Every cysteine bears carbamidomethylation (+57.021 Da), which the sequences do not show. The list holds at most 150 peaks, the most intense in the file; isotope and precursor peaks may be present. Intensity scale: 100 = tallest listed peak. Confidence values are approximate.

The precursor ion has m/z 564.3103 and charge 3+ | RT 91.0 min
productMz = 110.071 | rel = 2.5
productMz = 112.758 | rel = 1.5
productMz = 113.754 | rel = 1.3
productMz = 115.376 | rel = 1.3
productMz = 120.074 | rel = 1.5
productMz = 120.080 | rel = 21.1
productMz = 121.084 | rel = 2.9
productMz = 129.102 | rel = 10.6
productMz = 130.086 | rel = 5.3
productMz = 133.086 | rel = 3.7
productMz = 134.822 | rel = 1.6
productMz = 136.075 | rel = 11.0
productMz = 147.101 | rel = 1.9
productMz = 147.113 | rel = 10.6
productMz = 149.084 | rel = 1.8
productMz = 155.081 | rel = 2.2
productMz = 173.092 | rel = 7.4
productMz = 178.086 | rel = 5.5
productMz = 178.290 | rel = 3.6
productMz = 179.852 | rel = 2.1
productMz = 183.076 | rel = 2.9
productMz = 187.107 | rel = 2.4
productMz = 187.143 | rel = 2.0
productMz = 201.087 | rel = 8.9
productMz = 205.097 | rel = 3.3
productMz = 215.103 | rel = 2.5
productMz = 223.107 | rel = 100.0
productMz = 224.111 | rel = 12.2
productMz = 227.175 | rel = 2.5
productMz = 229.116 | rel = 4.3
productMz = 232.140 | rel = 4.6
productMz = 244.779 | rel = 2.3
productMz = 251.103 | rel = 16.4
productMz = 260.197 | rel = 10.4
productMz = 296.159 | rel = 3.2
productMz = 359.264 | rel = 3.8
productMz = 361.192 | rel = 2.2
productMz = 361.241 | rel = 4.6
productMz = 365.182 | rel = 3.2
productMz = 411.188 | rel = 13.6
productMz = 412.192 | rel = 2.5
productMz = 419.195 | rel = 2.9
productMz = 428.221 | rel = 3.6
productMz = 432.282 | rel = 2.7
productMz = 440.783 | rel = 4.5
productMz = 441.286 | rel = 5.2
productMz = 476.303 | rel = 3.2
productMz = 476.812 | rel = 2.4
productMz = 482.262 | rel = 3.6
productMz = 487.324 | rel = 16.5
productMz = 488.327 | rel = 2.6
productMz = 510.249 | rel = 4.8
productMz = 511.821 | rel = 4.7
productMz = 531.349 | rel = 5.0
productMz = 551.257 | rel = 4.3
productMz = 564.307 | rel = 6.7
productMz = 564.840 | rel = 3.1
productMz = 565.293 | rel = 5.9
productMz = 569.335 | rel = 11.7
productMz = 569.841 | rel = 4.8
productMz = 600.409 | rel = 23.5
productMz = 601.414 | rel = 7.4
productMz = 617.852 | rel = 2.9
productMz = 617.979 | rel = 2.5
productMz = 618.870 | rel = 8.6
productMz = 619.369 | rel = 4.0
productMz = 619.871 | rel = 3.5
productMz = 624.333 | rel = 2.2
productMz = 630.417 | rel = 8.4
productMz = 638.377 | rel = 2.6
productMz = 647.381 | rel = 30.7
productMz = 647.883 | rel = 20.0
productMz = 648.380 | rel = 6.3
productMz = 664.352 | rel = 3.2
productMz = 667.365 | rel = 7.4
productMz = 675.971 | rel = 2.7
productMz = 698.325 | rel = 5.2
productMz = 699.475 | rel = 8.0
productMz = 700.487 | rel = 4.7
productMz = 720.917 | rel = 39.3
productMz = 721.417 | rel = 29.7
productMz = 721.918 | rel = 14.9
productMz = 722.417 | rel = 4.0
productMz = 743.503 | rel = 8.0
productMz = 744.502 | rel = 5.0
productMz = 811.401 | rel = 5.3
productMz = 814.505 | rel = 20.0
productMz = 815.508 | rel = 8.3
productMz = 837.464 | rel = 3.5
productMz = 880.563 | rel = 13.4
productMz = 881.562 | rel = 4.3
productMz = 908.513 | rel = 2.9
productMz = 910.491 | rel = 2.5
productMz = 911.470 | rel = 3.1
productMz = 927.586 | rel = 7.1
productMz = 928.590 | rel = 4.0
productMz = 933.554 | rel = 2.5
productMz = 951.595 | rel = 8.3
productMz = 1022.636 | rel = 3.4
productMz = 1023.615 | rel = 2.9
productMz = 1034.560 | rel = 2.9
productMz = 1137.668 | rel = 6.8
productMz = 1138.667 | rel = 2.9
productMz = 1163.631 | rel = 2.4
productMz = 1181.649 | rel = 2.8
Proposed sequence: SYFGVDAAHIVVATLK
Match confidence: 99%
Calculated monoisotopic mass: 1689.9090 Da
Precursor mass error: +0.0 ppm
Matched intensity: 64%
Cleavages seen: 14 of 15
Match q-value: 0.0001
Peaks accounted for:
- 110.07: imm. H
- 120.08: imm. F
- 121.08: imm. F isotope
- 129.10: y1-H2O+
- 130.09: y1-NH3+
- 136.08: imm. Y
- 147.11: y1+
- 155.08: AT-H2O internal
- 173.09: AT internal
- 187.11: VD-CO internal
- 205.10: FG internal
- 215.10: VD internal
- 223.11: a2+
- 224.11: a2+ isotope
- 251.10: b2+
- 260.20: y2+
- 361.24: y3+
- 419.20: FGVD internal
- 432.28: y4+
- 440.78: y8++
- 476.30: y9++
- 511.82: y10++
- 531.35: y5+
- 564.31: precursor+++
- 569.34: y11++
- 569.84: y11++ isotope
- 618.87: y12++
- 619.37: y12++ isotope
- 619.87: y12++ 2nd isotope
- 630.42: y6+
- 638.38: y13-H2O++
- 647.38: y13++
- 647.88: y13++ isotope
- 648.38: y13++ 2nd isotope
- 720.92: y14++
- 721.42: y14++ isotope
- 721.92: y14++ 2nd isotope
- 722.42: y14++ 3rd isotope
- 743.50: y7+
- 744.50: y7+ isotope
- 880.56: y8+
- 881.56: y8+ isotope
- 951.60: y9+
- 1022.64: y10+
- 1137.67: y11+
- 1138.67: y11+ isotope
Further peaks fit a co-eluting peptide: EALDVLGAVLK (2+), giving b2+ 201.09, y3+ 359.26, y5+ 487.32, y6+ 600.41, y7+ 699.48, y8+ 814.51, y9+ 927.59

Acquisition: Digest: trypsin. The mass spectrometer used was LTQ Orbitrap, with HCD as the fragmentation method.